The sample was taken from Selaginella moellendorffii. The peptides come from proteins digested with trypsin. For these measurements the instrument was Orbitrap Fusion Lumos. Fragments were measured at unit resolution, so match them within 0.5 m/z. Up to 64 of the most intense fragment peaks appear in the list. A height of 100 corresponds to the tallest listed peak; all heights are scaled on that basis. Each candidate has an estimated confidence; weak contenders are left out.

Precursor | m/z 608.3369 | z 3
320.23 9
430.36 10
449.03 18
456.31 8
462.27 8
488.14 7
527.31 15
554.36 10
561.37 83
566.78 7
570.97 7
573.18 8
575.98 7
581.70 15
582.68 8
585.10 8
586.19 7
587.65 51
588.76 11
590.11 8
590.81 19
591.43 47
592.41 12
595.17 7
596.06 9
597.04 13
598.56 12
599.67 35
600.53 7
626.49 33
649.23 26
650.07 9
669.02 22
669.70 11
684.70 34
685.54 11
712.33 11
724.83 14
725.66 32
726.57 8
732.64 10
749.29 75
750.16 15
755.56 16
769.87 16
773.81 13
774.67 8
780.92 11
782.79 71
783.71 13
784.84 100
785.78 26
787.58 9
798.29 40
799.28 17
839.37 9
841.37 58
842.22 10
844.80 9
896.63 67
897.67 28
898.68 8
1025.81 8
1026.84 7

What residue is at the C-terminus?
The residue is lysine (K).

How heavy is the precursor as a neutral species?
By the relation M = (m/z − 1.00728) × 3, M is 1821.989 Da.

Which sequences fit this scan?
1) AALAEAGDLTAISELHIK - 0.98

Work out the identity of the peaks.
- y15++, 784.84
- y16+++, 561.37
- y14++, 749.29
- b16++, 782.79
- y16++, 841.37
- y13++, 684.70
- b6+, 527.31
- y7+ or b17++, 839.37
- y5++, 320.23
- b5+, 456.31

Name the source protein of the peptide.
Pre-mRNA-processing protein 40A (SELMODRAFT_439841, D8R7Q1), residues 558 to 575 (not unique: other genes encoding it, 1).

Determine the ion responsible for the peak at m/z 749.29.
The ion at m/z 749.29 is y14++, corresponding to the last 14 residues (EAGDLTAISELHIK), charge 2+.

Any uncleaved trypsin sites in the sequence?
It has none.